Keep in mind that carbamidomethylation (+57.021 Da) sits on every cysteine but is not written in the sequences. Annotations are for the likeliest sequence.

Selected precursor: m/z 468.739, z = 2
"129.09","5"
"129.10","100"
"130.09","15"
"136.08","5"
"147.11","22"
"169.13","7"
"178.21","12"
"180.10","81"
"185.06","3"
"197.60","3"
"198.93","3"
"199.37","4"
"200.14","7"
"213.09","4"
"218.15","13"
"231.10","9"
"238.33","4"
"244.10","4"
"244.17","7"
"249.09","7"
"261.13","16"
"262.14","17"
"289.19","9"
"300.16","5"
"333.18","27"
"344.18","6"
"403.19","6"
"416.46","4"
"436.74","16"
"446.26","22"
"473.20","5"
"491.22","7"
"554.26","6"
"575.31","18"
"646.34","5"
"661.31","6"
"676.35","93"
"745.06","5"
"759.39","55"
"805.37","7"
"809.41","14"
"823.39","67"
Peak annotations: 147.11 (y1 +K), 262.14 (y2 +D), 333.18 (y3 +A), 446.26 (y4 +L), 575.31 (y5 +E), 676.35 (y6 +T), 823.39 (y7 +M[+15.9949]), 261.13 (b2 +IM[+15.9949]), 491.22 (b4 +TE), 129.10 (y1-H2O), 130.09 (y1-NH3), 759.39 (y7-CH4SO), 805.37 (y7-H2O), 403.19 (y7-H2O++), 436.74 (precursor-CH4SO++), 213.09 (int(TE-H2O)), 231.10 (int(TE)), 249.09 (int(M[+15.9949]T)), 300.16 (int(LAD)), 344.18 (int(TEL))
Candidates:
1. IM[+15.9949]TELADK | 0.99
PTMs: oxidation on M2; Elemental formula: C39H69N9O15S; Calculated mass: 935.4634 Da; Backbone bonds with an ion: 7 of 7; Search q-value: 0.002; Protein match: Nucleolar protein 9 (LOC113494430, A0A7E5VJV3); Protein's organism: Trichoplusia ni; Residues the ladder does not order: none

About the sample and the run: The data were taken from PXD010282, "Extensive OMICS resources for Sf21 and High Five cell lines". Species in the dataset: Spodoptera frugiperda and Trichoplusia ni. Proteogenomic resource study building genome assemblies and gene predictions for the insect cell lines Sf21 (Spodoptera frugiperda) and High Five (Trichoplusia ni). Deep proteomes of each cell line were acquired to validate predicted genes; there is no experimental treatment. Sample conditions: strain: High Five; material: cells; extract: tryptic peptides, high pH reversed-phase prefractionated; method: MaxQuant Andromeda peak list, HCD FTMS. Proteins were digested with trypsin. Charge deconvolution was applied to those fragments whose charge was readable.